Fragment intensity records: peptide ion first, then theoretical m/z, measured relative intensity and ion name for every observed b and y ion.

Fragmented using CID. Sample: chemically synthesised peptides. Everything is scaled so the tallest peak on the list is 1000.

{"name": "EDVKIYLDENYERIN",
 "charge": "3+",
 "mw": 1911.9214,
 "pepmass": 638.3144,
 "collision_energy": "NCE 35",
 "mz": [201.627, 245.077, 246.145, 344.145, 347.680, 402.246, 404.701, 431.239, 469.222, 472.240, 488.753, 526.736, 531.289, 553.274, 583.278, 585.324, 610.296, 664.810, 691.827, 694.352, 721.352, 748.388, 756.349, 785.399, 808.395, 834.933, 861.472, 890.941, 937.437, 976.499, 1052.464, 1105.541, 1219.584],
 "ab": [24, 85, 37, 37, 85, 232, 85, 24, 73, 73, 49, 98, 878, 183, 110, 159, 378, 61, 634, 427, 37, 98, 244, 73, 305, 634, 110, 1000, 49, 98, 85, 85, 61],
 "label": ["y3++", "b2", "y2", "b3", "y5++", "y3", "y6++", "b7++", "y7++", "b4", "b8++", "y8++", "y4", "b9++", "y9++", "b5", "b10++", "y10++", "b11++", "y5", "y11++", "b6", "b12++", "y12++", "y6", "y13++", "b7", "b14++", "y7", "b8", "y8", "b9", "b10"]}

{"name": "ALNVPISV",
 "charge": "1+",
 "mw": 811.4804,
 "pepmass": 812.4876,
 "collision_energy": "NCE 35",
 "mz": [299.171, 398.240, 415.255, 495.293, 514.324, 608.377, 628.366, 695.409],
 "ab": [50, 160, 1000, 30, 60, 180, 50, 270],
 "label": ["b3", "b4", "y4", "b5", "y5", "b6", "y6", "b7"]}

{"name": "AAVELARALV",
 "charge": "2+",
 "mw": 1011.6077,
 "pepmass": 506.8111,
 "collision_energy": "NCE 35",
 "mz": [231.170, 242.150, 302.207, 356.211, 371.193, 391.730, 435.774, 448.272, 458.309, 471.293, 484.277, 529.346, 555.314, 642.430, 711.415, 771.472, 782.452, 870.541, 895.536],
 "ab": [30, 20, 20, 30, 30, 260, 90, 1000, 70, 20, 240, 110, 50, 70, 80, 60, 390, 20, 190],
 "label": ["y2", "b3", "y3", "b7++", "b4", "b8++", "y8++", "b9++", "y4", "y9++", "b5", "y5", "b6", "y6", "b7", "y7", "b8", "y8", "b9"]}

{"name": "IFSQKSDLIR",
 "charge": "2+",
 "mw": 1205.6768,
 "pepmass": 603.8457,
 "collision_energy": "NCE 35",
 "mz": [175.119, 261.160, 288.203, 302.177, 348.192, 366.224, 401.287, 403.706, 430.253, 460.248, 473.769, 476.250, 516.314, 547.304, 691.377, 731.441, 806.404, 859.500, 919.488, 946.532, 1032.572, 1093.600],
 "ab": [50, 150, 70, 10, 50, 60, 450, 30, 40, 20, 1000, 70, 120, 520, 40, 400, 170, 140, 50, 520, 110, 20],
 "label": ["y1", "b2", "y2", "y5++", "b3", "y6++", "y3", "b7++", "y7++", "b8++", "y8++", "b4", "y4", "y9++", "b6", "y6", "b7", "y7", "b8", "y8", "b9", "y9"]}